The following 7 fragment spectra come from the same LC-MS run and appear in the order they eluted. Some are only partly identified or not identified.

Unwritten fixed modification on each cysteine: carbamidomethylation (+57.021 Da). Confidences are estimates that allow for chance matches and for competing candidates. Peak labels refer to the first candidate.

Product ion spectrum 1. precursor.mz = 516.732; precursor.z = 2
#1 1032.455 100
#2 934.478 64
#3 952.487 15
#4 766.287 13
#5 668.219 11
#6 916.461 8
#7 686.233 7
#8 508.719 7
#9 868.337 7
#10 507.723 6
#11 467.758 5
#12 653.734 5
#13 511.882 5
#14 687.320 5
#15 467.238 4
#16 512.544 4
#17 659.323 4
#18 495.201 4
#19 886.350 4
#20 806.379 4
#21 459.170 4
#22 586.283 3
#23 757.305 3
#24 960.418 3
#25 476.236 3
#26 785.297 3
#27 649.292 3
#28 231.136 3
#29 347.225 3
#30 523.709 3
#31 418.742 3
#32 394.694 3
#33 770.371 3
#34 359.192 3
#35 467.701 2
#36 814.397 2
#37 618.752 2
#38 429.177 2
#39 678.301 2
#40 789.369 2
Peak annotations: 347.23 y3 +VTK; 686.23 b6; 785.30 b7 +V; 886.35 b8 +T; 231.14 y2-NH3; 668.22 b6-H2O; 687.32 b7-H3PO4; 868.34 b8-H2O; 394.69 b8-H3PO4++; 757.31 a7; 507.72 precursor-H2O++; 1032.46 precursor
Candidate: RGS(ph)MSSVTK 55%; alternatively RGSMS(ph)SVTK 25%; alternatively RGSMSS(ph)VTK 10%

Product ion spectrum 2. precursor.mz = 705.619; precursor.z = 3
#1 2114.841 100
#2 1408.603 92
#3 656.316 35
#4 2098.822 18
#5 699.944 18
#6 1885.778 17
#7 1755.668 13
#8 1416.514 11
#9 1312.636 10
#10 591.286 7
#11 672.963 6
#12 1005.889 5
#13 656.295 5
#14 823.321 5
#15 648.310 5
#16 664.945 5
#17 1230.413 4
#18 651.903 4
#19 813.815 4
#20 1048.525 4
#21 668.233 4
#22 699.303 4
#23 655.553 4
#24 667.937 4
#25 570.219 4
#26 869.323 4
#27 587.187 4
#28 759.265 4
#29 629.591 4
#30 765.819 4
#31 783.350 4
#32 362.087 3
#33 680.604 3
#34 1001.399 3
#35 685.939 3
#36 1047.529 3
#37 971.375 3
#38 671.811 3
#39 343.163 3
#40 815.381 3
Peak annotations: 1416.51 y10; 1885.78 y14; 343.16 b3 +NDI; 813.82 y12-H2O++; 1755.67 y13-NH3; 672.96 precursor-H3PO4+++; 699.94 precursor-NH3+++; 2114.84 precursor
Candidate: NDIQDLHEY(ph)HSGY(ph)VHK 40%; alternatively NDIQDLHEY(ph)HS(ph)GYVHK 10%

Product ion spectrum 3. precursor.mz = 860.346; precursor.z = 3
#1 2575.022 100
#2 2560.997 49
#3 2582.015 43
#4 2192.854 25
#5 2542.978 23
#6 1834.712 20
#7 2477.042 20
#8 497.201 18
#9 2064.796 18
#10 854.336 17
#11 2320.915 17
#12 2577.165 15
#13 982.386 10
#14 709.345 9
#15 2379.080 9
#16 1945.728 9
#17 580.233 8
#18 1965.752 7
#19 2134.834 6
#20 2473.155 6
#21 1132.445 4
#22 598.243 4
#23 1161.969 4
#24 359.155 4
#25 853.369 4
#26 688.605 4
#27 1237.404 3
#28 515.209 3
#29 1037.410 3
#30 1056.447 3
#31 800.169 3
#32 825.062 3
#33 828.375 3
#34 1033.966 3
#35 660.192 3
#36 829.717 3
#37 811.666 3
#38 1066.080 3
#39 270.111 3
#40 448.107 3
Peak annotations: 709.35 y6; 1834.71 y13; 982.39 y14++ +E; 2192.85 y17 +GAT; 1132.45 y18++ +A; 2320.92 y19 +G; 515.21 b6; 1945.73 y14-H2O; 497.20 b6-H2O; 598.24 b7-H2O; 854.34 precursor-H2O+++; 359.16 GATE internal
Candidate: EEGAGATEPEYY(ph)HY(ph)IPPAHCK 45%; alternatively EEGAGATEPEY(ph)YHY(ph)IPPAHCK 35%; alternatively EEGAGATEPEY(ph)Y(ph)HYIPPAHCK 10%

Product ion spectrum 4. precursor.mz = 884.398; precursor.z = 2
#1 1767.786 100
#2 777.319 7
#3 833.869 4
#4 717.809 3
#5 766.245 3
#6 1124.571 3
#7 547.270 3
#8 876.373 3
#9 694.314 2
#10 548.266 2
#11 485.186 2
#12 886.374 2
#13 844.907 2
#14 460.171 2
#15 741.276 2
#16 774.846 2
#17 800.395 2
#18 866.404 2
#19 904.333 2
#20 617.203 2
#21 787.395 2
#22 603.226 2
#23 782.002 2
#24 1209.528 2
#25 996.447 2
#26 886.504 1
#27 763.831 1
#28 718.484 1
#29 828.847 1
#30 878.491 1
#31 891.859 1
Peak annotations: 547.27 y4; 763.83 y11++; 485.19 b3 +LQY(ph); 1767.79 precursor
Candidate: LQY(ph)TEHQQLEGWR 85%
Theoretical neutral mass: 1766.7777 Da
Order taken from the database: L1-Q2, T4-L9, E10-R13

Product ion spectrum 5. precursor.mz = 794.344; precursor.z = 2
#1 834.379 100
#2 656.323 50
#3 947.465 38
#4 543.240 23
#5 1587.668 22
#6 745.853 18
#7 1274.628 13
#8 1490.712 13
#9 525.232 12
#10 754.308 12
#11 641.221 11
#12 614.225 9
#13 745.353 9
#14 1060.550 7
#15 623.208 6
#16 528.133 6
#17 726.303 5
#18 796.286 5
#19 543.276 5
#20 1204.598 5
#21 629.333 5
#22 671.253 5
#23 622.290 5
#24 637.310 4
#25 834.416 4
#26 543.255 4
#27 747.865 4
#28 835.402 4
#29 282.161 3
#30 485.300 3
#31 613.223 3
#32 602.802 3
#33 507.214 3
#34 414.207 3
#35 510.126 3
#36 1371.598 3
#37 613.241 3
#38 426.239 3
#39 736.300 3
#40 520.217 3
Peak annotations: 834.38 y7; 947.47 y8 +L; 1060.55 y9 +I; 1204.60 y11 +SG; 602.80 y11++; 1371.60 y12 +S(ph); 528.13 b5; 641.22 b6 +I; 754.31 b7 +L; 637.31 y12-H3PO4++; 510.13 b5-H2O; 543.24 b6-H3PO4; 623.21 b6-H2O; 656.32 b7-H3PO4; 736.30 b7-H2O; 613.22 a6; 726.30 a7; 745.35 precursor-H3PO4++; 1587.67 precursor; 426.24 LPNT internal
Candidate: SES(ph)SGILPNTTDMR 85%
Theoretical neutral mass: 1586.6648 Da
Order taken from the database: S1-E2, S4-G5, P8-R14

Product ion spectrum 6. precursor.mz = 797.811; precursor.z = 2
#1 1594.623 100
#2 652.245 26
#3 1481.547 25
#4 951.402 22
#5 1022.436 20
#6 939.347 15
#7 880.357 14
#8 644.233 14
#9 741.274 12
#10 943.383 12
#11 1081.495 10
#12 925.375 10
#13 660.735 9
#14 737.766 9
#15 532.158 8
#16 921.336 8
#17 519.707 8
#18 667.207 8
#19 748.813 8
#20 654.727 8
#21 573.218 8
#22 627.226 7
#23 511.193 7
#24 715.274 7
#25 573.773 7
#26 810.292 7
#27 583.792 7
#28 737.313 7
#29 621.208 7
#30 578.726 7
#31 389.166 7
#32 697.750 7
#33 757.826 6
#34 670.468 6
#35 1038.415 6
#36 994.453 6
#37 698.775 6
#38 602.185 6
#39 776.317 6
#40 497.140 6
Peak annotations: 652.25 y4; 880.36 y6 +DI; 951.40 y7 +A; 1022.44 y8 +A; 697.75 y10++ +EY(ph); 1481.55 y11 +S; 741.27 y11++; 644.23 b5; 715.27 b6 +A; 943.38 b8 +DI; 925.38 b8-H2O; 748.81 precursor-H3PO4++; 1594.62 precursor
Candidate: ISEY(ph)AADIFY(ph)SR 99%
Theoretical neutral mass: 1593.6154 Da
Order taken from the database: E3-Y4, D7-I8, F9-R12

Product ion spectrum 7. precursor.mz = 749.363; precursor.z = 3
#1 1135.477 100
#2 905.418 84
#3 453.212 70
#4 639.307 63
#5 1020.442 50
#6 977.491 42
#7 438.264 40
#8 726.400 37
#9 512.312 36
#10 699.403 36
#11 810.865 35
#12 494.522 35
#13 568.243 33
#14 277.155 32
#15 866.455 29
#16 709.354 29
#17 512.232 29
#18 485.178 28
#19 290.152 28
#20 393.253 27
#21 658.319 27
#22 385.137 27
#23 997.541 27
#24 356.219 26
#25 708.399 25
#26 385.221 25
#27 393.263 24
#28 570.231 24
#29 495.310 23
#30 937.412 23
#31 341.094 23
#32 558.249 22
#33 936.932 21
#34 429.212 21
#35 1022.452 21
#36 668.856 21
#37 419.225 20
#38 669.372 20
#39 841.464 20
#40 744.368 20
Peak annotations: 393.25 y3 +FVK; 905.42 y7; 453.21 y7++; 1020.44 y8 +D; 1135.48 y9 +D; 568.24 y9++; 356.22 b3 +EIL; 512.31 b5 +VG; 726.40 b7 +DV; 936.93 y17-H2O++; 937.41 y17-NH3++; 708.40 b7-H2O; 341.09 PY(ph) internal
Candidate: EILVGDVGQTVDDPY(ph)ATFVK 90%
Theoretical neutral mass: 2245.0555 Da
Order taken from the database: E1-L3, V4-G5, D6-V7, G8-V11, P14-T17, F18-K20

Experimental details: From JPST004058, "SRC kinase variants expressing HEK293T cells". Species: Homo sapiens. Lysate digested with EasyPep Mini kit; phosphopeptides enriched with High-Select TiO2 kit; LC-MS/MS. The sample: strain: HEK293T; material: cell lysate; extract: TiO2 phosphopeptide enrichment. The enzyme used for digestion was trypsin.